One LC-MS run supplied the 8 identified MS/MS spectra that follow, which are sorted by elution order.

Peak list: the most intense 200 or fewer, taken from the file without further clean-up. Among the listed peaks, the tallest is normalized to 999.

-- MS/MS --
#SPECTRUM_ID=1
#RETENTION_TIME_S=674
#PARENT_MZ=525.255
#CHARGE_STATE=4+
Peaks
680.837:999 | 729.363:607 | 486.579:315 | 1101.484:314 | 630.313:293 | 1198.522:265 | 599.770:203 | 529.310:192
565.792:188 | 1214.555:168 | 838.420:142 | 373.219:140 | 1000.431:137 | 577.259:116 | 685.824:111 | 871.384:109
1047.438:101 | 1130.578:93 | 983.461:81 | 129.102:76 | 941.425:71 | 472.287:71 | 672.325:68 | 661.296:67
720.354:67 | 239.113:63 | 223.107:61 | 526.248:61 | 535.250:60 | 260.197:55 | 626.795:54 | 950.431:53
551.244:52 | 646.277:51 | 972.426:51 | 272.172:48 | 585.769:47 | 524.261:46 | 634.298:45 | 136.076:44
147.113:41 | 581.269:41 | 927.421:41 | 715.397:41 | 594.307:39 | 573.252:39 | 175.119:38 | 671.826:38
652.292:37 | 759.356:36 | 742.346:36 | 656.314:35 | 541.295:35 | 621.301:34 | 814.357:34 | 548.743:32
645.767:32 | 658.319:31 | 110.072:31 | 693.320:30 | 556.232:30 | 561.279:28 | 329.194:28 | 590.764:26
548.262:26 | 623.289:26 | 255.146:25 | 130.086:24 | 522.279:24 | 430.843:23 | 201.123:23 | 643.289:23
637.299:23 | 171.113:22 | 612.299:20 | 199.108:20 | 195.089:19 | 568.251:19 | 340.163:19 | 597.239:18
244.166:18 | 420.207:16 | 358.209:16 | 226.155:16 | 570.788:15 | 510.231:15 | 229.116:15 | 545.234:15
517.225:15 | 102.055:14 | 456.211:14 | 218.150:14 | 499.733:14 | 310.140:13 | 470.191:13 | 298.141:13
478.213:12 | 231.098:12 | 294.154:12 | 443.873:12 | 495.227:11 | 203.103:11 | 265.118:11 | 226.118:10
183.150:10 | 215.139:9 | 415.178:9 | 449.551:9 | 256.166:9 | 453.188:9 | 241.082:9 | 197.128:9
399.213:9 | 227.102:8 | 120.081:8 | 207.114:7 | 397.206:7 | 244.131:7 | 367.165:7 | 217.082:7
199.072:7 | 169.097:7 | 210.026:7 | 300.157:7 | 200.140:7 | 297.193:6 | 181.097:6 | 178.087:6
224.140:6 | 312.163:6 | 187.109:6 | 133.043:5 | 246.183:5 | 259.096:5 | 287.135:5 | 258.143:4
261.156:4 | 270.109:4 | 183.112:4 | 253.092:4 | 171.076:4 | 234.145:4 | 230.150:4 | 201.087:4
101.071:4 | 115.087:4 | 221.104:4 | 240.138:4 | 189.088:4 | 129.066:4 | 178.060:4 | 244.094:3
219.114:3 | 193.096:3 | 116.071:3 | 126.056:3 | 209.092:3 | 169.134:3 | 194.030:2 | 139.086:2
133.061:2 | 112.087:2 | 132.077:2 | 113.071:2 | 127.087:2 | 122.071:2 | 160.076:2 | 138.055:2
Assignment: THTM[+15.9949]SGGTGIHGVSETGVTPR
Estimated probability: 90%
What each peak is: 175.119 (y1); 272.172 (y2); 373.219 (y3); 472.287 (y4); 529.310 (y5); 239.113 (b2); 340.163 (b3); 548.743 (b11 2+); 577.259 (b12 2+); 626.795 (b13 2+); 255.146 (y2-NH3); 221.104 (b2-H2O); 510.231 (b5-CH4SO); 941.425 (b10-H2O); 568.251 (b12-H2O 2+); 661.296 (b14-H2O 2+); 312.163 (a3); 102.055 (Imm-E); 110.072 (Imm-H); 112.087 (Imm-R-NH3)

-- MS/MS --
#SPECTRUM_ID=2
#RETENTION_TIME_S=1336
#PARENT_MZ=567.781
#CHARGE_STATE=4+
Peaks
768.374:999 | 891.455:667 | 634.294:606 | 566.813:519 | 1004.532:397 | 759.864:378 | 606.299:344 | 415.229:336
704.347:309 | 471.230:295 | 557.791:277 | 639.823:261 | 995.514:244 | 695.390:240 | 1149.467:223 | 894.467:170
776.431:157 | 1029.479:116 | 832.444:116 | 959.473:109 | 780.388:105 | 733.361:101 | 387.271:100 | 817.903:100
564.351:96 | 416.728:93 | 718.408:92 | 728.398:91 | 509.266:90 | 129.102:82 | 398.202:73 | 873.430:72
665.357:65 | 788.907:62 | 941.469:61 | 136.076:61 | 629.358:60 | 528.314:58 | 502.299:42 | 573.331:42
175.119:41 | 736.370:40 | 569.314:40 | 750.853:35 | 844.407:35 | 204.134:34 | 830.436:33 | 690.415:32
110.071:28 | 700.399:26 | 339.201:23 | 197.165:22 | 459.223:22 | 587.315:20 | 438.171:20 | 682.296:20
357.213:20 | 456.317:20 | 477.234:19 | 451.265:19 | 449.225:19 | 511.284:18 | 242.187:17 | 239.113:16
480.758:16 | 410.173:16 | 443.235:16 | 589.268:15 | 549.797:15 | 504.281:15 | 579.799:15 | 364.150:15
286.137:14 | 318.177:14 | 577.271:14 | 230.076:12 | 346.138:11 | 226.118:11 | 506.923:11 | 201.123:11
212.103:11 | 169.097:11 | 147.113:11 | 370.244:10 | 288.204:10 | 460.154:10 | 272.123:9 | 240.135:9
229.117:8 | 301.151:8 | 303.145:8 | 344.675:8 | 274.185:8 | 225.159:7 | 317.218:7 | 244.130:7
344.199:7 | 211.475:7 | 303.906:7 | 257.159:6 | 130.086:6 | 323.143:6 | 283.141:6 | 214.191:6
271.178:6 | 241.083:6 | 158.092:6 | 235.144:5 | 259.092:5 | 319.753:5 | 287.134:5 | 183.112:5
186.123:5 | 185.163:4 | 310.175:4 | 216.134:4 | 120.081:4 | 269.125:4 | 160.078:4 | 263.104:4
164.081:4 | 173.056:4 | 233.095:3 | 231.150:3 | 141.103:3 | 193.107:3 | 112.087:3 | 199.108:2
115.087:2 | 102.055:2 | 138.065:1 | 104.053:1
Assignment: RAENYVQEYREQEADLVR
Estimated probability: 99%
What each peak is: 175.119 (y1); 274.185 (y2); 387.271 (y3); 502.299 (y4); 573.331 (y5); 830.436 (y7); 959.473 (y8); 639.823 (y10 2+); 704.347 (y11 2+); 768.374 (y12 2+); 817.903 (y13 2+); 471.230 (b4); 634.294 (b5); 733.361 (b6); 577.271 (b9 2+); 158.092 (y1-NH3); 257.159 (y2-NH3); 370.244 (y3-NH3); 941.469 (y8-H2O); 759.864 (y12-NH3 2+); 443.235 (a4); 606.299 (a5); 201.123 (int. DL-CO); 229.117 (int. DL); 102.055 (Imm-E); 112.087 (Imm-R-NH3); 136.076 (Imm-Y)

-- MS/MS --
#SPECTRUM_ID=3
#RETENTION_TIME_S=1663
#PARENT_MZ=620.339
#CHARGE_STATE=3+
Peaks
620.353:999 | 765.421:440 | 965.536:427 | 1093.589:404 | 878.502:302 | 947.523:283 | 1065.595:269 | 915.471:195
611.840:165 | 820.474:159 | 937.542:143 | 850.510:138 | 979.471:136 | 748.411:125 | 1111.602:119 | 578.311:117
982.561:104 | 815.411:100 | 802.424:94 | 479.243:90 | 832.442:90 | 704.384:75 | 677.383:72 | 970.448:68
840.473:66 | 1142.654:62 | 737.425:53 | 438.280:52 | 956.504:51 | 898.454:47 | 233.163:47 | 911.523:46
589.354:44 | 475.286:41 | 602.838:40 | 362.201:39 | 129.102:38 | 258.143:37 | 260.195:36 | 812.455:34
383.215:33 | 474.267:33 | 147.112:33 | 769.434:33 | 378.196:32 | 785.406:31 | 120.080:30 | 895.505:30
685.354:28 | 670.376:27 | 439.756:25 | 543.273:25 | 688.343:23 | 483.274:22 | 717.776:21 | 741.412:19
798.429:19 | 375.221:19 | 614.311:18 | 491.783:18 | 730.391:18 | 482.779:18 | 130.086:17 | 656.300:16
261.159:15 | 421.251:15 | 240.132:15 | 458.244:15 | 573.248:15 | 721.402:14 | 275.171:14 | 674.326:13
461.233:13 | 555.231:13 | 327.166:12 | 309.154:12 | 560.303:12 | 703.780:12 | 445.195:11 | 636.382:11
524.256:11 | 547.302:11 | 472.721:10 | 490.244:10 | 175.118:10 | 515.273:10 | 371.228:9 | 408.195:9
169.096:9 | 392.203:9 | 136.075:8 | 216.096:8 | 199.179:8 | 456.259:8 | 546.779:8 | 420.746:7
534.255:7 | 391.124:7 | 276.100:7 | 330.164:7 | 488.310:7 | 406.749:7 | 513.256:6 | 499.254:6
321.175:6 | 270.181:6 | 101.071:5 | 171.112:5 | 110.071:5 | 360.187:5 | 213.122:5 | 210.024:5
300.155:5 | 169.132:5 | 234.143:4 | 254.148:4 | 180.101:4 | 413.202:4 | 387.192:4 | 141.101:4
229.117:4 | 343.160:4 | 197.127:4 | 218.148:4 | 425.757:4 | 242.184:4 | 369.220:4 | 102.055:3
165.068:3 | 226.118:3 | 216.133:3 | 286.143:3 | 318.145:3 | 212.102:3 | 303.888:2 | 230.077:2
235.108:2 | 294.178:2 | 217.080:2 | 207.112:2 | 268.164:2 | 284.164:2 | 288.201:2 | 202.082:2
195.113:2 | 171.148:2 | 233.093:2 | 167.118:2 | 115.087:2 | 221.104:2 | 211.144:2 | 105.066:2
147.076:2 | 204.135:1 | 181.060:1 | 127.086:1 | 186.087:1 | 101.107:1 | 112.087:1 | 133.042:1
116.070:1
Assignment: LIKEEGVAAAEAVVTGSSK
Estimated probability: 99%
What each peak is: 147.112 (y1); 234.143 (y2); 321.175 (y3); 378.196 (y4); 479.243 (y5); 578.311 (y6); 677.383 (y7); 748.411 (y8); 688.343 (y15 2+); 670.376 (b6); 769.434 (b7); 840.473 (b8); 420.746 (b8 2+); 911.523 (b9); 456.259 (b9 2+); 982.561 (b10); 491.783 (b10 2+); 1111.602 (b11); 741.412 (b15 2+); 129.102 (y1-H2O); 130.086 (y1-NH3); 216.133 (y2-H2O); 360.187 (y4-H2O); 461.233 (y5-H2O); 560.303 (y6-H2O); 169.132 (b3-H2O 2+); 965.536 (b10-NH3); 482.779 (b10-H2O 2+); 483.274 (b10-NH3 2+); 1093.589 (b11-H2O); 547.302 (b11-H2O 2+); 199.179 (a2); 240.132 (int. VTG-H2O); 258.143 (int. VTG); 270.181 (int. AVV); 300.155 (int. EAV); 343.160 (int. AAAE); 371.228 (int. IKE); 101.107 (Imm-K); 102.055 (Imm-E)

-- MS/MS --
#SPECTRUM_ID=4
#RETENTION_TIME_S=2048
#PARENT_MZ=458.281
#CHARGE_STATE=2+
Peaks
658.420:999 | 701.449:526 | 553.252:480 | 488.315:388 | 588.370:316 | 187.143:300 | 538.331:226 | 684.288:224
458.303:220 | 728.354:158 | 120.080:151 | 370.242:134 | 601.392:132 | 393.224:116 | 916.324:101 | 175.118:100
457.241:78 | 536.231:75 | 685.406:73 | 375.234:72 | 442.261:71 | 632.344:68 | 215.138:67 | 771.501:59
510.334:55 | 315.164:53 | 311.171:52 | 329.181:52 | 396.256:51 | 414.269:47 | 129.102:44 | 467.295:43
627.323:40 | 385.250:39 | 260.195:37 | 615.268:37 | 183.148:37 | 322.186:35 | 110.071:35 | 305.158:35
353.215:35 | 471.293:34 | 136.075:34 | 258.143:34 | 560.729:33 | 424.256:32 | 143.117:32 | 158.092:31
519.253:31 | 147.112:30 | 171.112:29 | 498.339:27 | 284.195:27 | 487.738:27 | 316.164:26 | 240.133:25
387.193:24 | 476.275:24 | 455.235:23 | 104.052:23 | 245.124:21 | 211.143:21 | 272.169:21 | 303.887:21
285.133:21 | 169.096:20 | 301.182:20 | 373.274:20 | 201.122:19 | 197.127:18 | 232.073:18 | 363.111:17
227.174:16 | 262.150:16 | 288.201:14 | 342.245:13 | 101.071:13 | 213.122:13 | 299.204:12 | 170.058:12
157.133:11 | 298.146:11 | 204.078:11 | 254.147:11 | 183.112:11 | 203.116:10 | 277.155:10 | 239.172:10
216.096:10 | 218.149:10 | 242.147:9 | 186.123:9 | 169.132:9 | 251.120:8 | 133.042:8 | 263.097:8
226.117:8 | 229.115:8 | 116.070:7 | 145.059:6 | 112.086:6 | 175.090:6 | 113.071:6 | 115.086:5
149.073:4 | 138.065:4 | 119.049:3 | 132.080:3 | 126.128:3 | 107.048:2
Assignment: SGLGILLSR
Estimated probability: 99%
What each peak is: 175.118 (y1); 262.150 (y2); 375.234 (y3); 488.315 (y4); 601.392 (y5); 658.420 (y6); 771.501 (y7); 145.059 (b2); 258.143 (b3); 315.164 (b4); 158.092 (y1-NH3); 245.124 (y2-NH3); 471.293 (y4-NH3); 240.133 (b3-H2O); 284.195 (int. LGI); 112.086 (Imm-R-NH3); 316.164 (b4 iso1)
Looks chimeric with: KGIAPAFMC[+57.0215]AFR (3+), giving 186.123 (b2); 299.204 (b3); 322.186 (y2); 370.242 (b4); 393.224 (y3); 467.295 (b5); 538.331 (b6); 553.252 (y4); 684.288 (y5)

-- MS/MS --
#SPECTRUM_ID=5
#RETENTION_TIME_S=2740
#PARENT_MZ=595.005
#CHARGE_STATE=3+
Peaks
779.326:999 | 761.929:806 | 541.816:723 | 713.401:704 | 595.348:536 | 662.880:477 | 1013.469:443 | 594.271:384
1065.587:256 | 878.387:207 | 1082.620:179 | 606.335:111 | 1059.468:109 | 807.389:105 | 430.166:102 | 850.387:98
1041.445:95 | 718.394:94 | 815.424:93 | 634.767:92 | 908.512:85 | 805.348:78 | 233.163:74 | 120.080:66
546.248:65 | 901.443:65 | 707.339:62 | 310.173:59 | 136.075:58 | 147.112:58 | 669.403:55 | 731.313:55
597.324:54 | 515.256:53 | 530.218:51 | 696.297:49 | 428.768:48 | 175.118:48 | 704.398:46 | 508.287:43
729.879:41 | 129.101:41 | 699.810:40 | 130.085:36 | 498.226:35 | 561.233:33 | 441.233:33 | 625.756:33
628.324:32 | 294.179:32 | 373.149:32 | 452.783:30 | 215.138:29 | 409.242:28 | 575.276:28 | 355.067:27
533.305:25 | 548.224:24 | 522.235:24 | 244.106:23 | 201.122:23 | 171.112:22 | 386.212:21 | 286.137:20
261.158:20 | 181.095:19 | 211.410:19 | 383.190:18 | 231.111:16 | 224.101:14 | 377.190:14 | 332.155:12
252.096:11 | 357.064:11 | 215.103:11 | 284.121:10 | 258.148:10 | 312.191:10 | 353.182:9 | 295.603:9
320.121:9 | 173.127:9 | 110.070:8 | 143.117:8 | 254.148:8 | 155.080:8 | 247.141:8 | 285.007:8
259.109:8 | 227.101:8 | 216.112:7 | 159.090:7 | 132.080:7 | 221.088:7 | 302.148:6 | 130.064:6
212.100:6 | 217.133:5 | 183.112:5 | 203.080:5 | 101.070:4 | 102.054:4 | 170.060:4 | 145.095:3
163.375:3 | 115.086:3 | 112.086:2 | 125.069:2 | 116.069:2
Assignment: IFPTLEPEGIELLRR
Estimated probability: 99%
What each peak is: 175.118 (y1); 428.768 (y7 2+); 1082.620 (y9); 541.816 (y9 2+); 606.335 (y10 2+); 662.880 (y11 2+); 713.401 (y12 2+); 761.929 (y13 2+); 508.287 (y13 3+); 261.158 (b2); 669.403 (y5-NH3); 533.305 (y9-NH3 2+); 704.398 (y12-H2O 2+); 233.163 (a2); 143.117 (int. GI-CO); 171.112 (int. GI); 215.138 (int. TL); 227.101 (int. EP); 284.121 (int. PEG); 294.179 (int. PTL-H2O); 312.191 (int. PTL); 441.233 (int. PTLE); 102.054 (Imm-E); 112.086 (Imm-R-NH3); 120.080 (Imm-F)

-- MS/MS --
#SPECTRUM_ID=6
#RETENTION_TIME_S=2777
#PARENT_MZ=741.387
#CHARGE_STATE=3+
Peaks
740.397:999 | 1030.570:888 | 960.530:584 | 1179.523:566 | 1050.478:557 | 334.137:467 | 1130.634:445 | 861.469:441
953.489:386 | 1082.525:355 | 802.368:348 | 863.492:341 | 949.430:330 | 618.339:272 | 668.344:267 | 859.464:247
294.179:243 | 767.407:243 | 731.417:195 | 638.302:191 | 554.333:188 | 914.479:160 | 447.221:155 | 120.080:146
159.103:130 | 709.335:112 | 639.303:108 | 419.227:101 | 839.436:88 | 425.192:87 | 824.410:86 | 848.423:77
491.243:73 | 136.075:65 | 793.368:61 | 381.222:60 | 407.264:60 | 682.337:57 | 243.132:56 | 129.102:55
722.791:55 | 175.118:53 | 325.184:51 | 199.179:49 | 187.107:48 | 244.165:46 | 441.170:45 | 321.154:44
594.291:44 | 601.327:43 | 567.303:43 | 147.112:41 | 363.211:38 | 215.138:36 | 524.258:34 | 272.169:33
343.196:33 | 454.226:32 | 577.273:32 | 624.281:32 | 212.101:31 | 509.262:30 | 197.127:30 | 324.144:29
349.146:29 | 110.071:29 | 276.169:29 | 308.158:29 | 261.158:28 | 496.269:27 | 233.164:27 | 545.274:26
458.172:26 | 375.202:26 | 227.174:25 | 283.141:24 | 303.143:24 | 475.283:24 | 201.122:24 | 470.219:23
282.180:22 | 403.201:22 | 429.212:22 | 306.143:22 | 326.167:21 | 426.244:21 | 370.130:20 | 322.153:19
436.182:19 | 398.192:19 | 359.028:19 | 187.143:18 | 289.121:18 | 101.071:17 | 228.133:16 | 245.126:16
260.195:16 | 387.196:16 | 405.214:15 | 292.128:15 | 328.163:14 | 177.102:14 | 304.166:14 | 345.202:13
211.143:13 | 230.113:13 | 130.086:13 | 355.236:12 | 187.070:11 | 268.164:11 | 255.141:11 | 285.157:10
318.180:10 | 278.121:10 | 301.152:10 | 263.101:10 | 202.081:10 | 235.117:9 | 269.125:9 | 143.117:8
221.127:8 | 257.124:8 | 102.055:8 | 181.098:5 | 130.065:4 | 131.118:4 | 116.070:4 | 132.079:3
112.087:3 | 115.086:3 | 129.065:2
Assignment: LLQTLEGSGGAIEWVTWHPK
Estimated probability: 90%
What each peak is: 147.112 (y1); 244.165 (y2); 381.222 (y3); 567.303 (y4); 668.344 (y5); 767.407 (y6); 953.489 (y7); 1082.525 (y8); 227.174 (b2); 355.236 (b3); 129.102 (y1-H2O); 130.086 (y1-NH3); 363.211 (y3-H2O); 326.167 (y5-NH3 2+); 375.202 (y6-H2O 2+); 682.337 (y12-NH3 2+); 199.179 (a2); 101.071 (Imm-Q); 102.055 (Imm-E); 110.071 (Imm-H)

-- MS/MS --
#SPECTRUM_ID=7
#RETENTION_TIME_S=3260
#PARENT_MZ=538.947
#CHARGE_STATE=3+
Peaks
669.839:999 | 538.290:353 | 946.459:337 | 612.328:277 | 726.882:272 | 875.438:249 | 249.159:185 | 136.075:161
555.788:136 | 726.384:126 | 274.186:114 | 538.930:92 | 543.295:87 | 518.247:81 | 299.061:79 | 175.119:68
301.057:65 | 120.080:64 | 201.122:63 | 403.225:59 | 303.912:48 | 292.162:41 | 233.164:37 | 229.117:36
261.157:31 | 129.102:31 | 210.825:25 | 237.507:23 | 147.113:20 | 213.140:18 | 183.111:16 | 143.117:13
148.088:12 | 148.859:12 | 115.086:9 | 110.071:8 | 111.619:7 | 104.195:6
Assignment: YLDIFAAFRDEVR
Estimated probability: 99%
What each peak is: 175.119 (y1); 274.186 (y2); 403.225 (y3); 518.247 (y4); 555.788 (y9 2+); 612.328 (y10 2+); 669.839 (y11 2+); 726.384 (y12 2+); 875.438 (y7-NH3); 946.459 (y8-NH3); 249.159 (a2); 201.122 (int. LD-CO); 229.117 (int. LD); 233.164 (int. IF-CO); 261.157 (int. IF); 120.080 (Imm-F); 136.075 (Imm-Y)

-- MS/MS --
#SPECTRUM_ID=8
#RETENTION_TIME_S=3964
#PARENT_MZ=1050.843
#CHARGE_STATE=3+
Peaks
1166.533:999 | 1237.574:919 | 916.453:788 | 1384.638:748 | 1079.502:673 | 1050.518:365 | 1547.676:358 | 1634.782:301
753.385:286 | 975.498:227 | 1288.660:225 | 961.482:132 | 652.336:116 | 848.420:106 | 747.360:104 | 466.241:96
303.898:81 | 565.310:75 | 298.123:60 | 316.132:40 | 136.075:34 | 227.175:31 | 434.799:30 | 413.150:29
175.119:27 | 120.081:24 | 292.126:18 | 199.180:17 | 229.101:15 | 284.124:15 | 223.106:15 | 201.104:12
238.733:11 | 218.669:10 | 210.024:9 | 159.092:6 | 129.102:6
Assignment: ILTPSSASAFVVDPMSYFASYYTSVYQR
Estimated probability: 90%
What each peak is: 175.119 (y1); 466.241 (y3); 565.310 (y4); 652.336 (y5); 753.385 (y6); 916.453 (y7); 1079.502 (y8); 1166.533 (y9); 1237.574 (y10); 1384.638 (y11); 1547.676 (y12); 227.175 (b2); 975.498 (b10); 1288.660 (b13); 199.180 (a2); 201.104 (int. PM-CO); 229.101 (int. PM); 292.126 (int. YQ); 316.132 (int. PMS); 120.081 (Imm-F); 136.075 (Imm-Y)

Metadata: The sample originates from Polytomella sp. SAG 198.80. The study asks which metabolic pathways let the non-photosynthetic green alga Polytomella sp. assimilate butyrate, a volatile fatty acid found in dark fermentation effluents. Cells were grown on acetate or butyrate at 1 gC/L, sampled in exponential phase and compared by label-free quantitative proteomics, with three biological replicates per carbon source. The protease here was trypsin. The instrument used was Q Exactive HF.